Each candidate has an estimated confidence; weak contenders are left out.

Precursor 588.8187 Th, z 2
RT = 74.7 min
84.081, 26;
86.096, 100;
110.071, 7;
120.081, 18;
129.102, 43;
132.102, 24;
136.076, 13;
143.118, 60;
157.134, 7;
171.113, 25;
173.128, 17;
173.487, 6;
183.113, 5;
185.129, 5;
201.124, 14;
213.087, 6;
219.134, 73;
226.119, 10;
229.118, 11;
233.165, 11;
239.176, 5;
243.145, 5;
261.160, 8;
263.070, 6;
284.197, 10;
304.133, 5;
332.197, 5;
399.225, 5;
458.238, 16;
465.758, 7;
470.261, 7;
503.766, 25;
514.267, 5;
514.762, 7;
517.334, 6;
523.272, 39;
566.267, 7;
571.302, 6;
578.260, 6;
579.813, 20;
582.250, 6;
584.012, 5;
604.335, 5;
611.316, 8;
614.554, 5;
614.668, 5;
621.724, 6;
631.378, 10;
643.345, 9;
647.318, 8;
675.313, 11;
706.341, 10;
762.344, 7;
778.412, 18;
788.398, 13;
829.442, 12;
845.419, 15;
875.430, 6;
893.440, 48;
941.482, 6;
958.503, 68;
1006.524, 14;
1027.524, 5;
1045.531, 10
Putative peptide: GLLDM[+15.9949]NKGLSL
Match confidence: 0.99
Mods: oxidation on M5
Elemental formula: C50H89N13O17S
Precursor mass error: +0.7 ppm
Share of listed intensity explained: 69%
Cleavages seen: 9 of 10
Protein: ERI1 exoribonuclease 3 (ERI3, O43414)
Fragment assignments: 132.102 y1 +L, 219.134 y2 +S, 517.334 y5 +KGL, 631.378 y6 +N, 778.412 y7 +M[+15.9949], 893.440 y8 +D, 1006.524 y9 +L, 503.766 y9 2+, 171.113 b2 +GL, 284.197 b3 +L, 399.225 b4 +D, 788.398 b7 +M[+15.9949]NK, 845.419 b8 +G, 958.503 b9 +L, 1045.531 b10 +S, 523.272 b10 2+, 201.124 y2-H2O, 829.442 y8-CH4SO, 875.430 y8-H2O, 941.482 b9-NH3, 1027.524 b10-H2O, 514.267 b10-H2O 2+, 514.762 b10-NH3 2+, 143.118 a2, 579.813 p-H2O 2+, 229.118 internal-LD, 243.145 internal-NK, 263.070 internal-DM[+15.9949], 84.081 imm K-NH3, 86.096 imm L/I

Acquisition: Sample: Homo sapiens. Sample conditions: run type: fraction series; strain: SK-N-MC expressing HLA-A*02:01; material: cells; health: Ewing sarcoma; treatment: interferon gamma; dose: 100 IU/mL; time: 24 h; extract: HLA class I peptides (bb7.2 immunoprecipitation); fraction: 9. The peptides under study were measured in the absence of a protease digestion step. Run on Orbitrap Fusion, fragmented with HCD.